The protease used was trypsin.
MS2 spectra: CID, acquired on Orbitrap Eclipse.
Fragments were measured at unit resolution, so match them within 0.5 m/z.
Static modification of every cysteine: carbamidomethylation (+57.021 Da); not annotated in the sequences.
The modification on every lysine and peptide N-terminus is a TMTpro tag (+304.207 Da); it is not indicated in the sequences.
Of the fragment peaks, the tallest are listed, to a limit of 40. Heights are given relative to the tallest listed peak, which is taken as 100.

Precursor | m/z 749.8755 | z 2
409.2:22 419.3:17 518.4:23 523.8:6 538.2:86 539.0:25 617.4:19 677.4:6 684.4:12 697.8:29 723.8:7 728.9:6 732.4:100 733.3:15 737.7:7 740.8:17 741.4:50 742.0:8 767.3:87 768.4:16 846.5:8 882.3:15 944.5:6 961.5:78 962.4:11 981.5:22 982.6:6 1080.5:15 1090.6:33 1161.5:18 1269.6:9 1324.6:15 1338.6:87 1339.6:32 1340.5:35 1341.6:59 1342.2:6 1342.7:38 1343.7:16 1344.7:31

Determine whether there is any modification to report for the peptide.
No modification to report.

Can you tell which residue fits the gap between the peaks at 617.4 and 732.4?
Observed 115.0, residue mass 115.0, matched to aspartate (D).

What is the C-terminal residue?
R, that is, arginine.

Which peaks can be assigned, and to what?
y3 +AYR 409.2, y4 +E 538.2, y6 +ND 767.3, y7 +D 882.3, y8 +V 981.5, y9 +V 1080.5, b1 +N 419.3, b2 +V 518.4, b3 +V 617.4, b4 +D 732.4, b5 +N 846.5, b6 +D 961.5, b7 +E 1090.6, b8 +A 1161.5, b9 +Y 1324.6, b6-NH3 944.5, p-H2O++ 740.8, b4 iso1 733.3, y6 iso1 768.4, b6 iso1 962.4, y8 iso1 982.6

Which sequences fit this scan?
NVVDNDEAYR, probability 99%

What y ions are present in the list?
y3, y4, y6, y7, y8 and y9.

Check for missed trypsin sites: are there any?
Missed sites: 0.

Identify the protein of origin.
histidine kinase (KY5_1430c, A0A291Q4I7), residues 122 to 131.